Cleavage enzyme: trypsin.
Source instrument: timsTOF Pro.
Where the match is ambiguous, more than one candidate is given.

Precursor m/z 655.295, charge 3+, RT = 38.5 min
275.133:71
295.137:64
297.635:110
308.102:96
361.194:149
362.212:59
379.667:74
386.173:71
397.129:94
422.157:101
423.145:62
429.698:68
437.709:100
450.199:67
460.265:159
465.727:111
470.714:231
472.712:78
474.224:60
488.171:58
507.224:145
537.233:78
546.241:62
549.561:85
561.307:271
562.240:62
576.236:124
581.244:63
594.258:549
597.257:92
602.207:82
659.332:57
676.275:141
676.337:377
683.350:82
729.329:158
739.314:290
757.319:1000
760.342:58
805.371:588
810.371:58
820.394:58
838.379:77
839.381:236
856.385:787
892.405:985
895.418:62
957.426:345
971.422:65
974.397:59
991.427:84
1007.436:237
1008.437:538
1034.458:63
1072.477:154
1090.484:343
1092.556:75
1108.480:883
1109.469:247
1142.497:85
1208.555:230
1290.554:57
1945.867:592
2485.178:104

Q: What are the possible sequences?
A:
- HPTNSGYVTDSEDTVWR, confident

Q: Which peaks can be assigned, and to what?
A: b6^2 at 297.64 | y2 at 361.19 | y7-H2O^2 at 437.71 | b4 at 450.20 | y3 at 460.27 | b9-NH3^2 at 470.71 | b5 at 537.23 | y9-NH3^2 at 546.24 | y4 at 561.31 | b6-H2O at 576.24 | b6 at 594.26 | y5 at 676.34 | a7 at 729.33 | b7-H2O at 739.31 | b7 at 757.32 | y6 at 805.37 | b8-H2O at 838.38 | b8 at 856.39 | y7 at 892.41 | b9 at 957.43 | y8 at 1007.44 | b10 at 1072.48 | y9-H2O at 1090.48 | y9 at 1108.48

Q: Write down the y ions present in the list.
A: y2, y3, y4, y5, y6, y7, y8 and y9.

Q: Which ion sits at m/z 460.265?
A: m/z: 460.265 | Ion: y3 | Description: the last 3 residues (VWR), charge 1+

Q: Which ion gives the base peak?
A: Assignment for m/z 757.319: b7, i.e. the first 7 residues (HPTNSGY), charge 1+.